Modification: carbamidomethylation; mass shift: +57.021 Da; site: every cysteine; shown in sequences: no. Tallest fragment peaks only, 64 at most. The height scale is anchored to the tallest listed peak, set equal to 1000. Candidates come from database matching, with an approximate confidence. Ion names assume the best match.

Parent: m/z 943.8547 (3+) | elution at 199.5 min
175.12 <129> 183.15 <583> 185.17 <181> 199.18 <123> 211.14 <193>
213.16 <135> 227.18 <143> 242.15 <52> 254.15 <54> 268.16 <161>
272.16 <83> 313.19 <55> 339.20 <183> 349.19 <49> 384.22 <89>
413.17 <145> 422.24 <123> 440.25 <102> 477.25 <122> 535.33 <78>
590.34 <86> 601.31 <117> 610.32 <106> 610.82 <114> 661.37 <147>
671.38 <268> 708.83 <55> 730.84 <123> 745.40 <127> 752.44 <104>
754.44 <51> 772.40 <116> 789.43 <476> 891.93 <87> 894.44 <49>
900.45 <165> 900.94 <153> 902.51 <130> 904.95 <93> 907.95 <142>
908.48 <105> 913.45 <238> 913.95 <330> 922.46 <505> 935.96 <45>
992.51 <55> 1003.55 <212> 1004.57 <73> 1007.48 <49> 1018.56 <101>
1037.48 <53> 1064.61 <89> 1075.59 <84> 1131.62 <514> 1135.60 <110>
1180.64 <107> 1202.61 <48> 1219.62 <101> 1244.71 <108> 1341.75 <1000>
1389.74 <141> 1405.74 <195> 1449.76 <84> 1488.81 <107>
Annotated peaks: 1341.75 = y13, 183.15 = internal-PI-CO, 1131.62 = y11, 789.43 = y7, 671.38 = y13^2+, 211.14 = internal-PI, 185.17 = a2, 661.37 = y6, 1389.74 = b13, 213.16 = b2, 477.25 = y4, 601.31 = b11-H2O^2+, 772.40 = y7-NH3, 610.82 = b11^2+ 13C, 1244.71 = y12, 1488.81 = b14, 610.32 = b11^2+, 1219.62 = b11, 1018.56 = b9, 384.22 = b4, 590.34 = y5, 272.16 = internal-ATV, 313.19 = internal-QAI, 254.15 = internal-GVP, 242.15 = internal-IQ, 349.19 = y3, 1202.61 = b11-NH3
Putative peptide: VLNGLKETYNSLGVPIAATVQAIQAMK, 99%
Mods: none; Elemental formula: C126H213N33O38S; Precursor error: -1.7 ppm; Intensity explained: 52%; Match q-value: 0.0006; Order not shown by the fragments: V1-L2, N3-G4, L5-Y9, N10-S11, L12-G13, A17-V20, A25-K27

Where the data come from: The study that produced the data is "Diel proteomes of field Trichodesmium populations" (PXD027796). Sample conditions: organism: Trichodesmium; material: colonies of mixed morphology; setting: open ocean surface, subtropical Atlantic; extract: SDS protein extract, tryptic digest. Digested with trypsin. What were the spectra measured on? Q Exactive HF.